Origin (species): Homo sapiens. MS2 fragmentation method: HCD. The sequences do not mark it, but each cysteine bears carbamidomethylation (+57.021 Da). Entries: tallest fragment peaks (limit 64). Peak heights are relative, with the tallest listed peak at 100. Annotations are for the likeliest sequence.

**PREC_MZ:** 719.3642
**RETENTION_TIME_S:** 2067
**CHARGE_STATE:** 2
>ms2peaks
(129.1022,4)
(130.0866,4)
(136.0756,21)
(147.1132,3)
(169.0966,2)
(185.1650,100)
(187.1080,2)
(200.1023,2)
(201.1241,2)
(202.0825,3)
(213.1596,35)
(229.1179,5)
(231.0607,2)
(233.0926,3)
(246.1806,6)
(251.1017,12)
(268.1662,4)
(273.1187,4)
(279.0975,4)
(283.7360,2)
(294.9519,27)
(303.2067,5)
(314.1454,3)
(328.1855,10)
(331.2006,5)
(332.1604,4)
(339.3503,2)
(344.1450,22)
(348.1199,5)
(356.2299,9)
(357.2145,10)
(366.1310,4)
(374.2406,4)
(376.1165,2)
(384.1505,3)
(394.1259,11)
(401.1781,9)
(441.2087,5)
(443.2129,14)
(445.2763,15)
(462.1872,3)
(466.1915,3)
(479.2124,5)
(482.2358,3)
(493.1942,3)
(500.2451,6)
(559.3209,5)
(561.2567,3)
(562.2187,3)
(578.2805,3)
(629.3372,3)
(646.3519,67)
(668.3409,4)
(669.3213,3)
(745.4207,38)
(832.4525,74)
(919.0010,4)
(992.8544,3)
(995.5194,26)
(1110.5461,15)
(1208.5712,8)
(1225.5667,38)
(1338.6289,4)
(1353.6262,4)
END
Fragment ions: 129.1022 is y1-H2O, 130.0866 is y1-NH3, 136.0756 is Y immonium, 147.1132 is y1, 169.0966 is internal SV-H2O, 185.1650 is a2, 187.1080 is internal SV, 200.1023 is internal AQ, 201.1241 is internal LD-CO, 202.0825 is internal SN, 213.1596 is b2, 229.1179 is internal LD, 231.0607 is internal DD, 233.0926 is internal YS-H2O, 246.1806 is y2, 251.1017 is internal YS, 273.1187 is internal SNA, 279.0975 is internal DY, 314.1454 is internal NAQ, 328.1855 is b3, 344.1450 is internal LDD, 348.1199 is internal DYS-H2O, 356.2299 is y3-H2O, 357.2145 is y3-NH3, 366.1310 is internal DYS, 374.2406 is y3, 394.1259 is internal DDY, 401.1781 is internal SNAQ, 443.2129 is b4, 445.2763 is y4, 559.3209 is y5, 646.3519 is y6, 745.4207 is y7, 832.4525 is y8, 995.5194 is y9, 1110.5461 is y10, 1225.5667 is y11
Interpretation: VLDDYSVSNAQVK (almost certain, 99%)
Mods: none; Elemental formula: C62H100N16O23; Calculated mass: 1436.7147 Da; Intensity explained: 83%; Cleavages seen: 11 of 12; Protein match: TAF6-like RNA polymerase II p300/CBP-associated factor-associated factor 65 kDa subunit 6L (TAF6L, Q9Y6J9)